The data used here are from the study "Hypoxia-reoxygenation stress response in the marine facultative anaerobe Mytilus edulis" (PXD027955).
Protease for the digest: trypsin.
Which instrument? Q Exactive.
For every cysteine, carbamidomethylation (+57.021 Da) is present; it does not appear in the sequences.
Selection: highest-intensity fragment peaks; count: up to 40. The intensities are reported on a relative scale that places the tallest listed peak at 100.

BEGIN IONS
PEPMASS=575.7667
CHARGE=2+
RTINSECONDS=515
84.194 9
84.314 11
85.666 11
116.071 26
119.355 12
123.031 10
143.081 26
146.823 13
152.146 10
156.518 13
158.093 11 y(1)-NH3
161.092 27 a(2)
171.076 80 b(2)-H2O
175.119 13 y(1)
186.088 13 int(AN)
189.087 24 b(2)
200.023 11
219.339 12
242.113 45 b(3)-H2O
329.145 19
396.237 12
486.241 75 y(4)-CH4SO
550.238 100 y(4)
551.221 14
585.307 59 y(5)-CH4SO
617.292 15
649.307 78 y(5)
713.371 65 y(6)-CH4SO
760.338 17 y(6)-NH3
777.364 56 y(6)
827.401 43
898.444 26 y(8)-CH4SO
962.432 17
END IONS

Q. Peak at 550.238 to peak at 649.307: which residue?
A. The interval measures 99.069 and matches valine (V), residue mass 99.068.

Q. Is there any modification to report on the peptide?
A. Yes, this peptide has oxidation on M9.

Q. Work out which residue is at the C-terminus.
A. R, arginine.

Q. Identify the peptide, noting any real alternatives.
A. STANQVNNM(+15.99)R
Confidence: 0.99

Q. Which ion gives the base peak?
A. Peak m/z 550.238 -> y(4): the last 4 residues (NNMR), charge 1+.